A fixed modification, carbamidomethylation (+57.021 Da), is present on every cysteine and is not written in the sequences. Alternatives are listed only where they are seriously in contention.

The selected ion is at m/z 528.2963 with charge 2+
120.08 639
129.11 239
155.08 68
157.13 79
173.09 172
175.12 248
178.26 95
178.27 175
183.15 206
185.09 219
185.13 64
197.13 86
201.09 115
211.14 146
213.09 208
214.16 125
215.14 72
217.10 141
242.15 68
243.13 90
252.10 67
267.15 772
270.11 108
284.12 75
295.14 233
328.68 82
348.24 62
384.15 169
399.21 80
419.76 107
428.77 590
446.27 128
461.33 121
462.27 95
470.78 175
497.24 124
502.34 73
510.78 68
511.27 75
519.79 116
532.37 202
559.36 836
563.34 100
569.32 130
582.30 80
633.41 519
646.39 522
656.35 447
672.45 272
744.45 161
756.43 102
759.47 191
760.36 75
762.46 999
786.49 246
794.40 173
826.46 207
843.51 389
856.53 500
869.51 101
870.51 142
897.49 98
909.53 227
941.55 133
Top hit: DPGNLGTIIR
Chance of being right: 0.99
PTMs: none
Elemental formula: C45H78N14O15
Theoretical neutral mass: 1054.5771 Da
Precursor error: +0.9 ppm
Share of listed intensity explained: 25%
Bond coverage: 7 of 9
Explained peaks:
- 559.36: y5
- 843.51: y8
- 672.45: y6
- 175.12: y1
- 786.49: y7
- 185.09: a2
- 213.09: b2
- 470.78: y9 2+
- 384.15: b4
- 497.24: b5
- 519.79: parent-NH3 2+
- 270.11: b3
- 462.27: y9-NH3 2+
- 502.34: y4
- 252.10: b3-H2O

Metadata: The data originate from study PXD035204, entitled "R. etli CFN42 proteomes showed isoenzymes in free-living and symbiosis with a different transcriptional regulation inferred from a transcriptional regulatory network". The sample derives from Rhizobium etli CFN 42. Comparative proteomics of Rhizobium etli CFN42 grown free-living for 6 h in ammonium-succinate minimal medium versus bacteroids isolated from Phaseolus vulgaris nodules at 18 days post-inoculation. Protein profiles were used to identify condition-specific isoenzymes and to infer transcriptional regulatory networks for each state. Experimental condition: strain: CFN42; material: free-living cells; setting: free-living culture; time: 6 h growth; medium: minimal medium with ammonium chloride and succinate. Proteolysis was carried out with trypsin. Spectra from LTQ, fragmentation method HCD.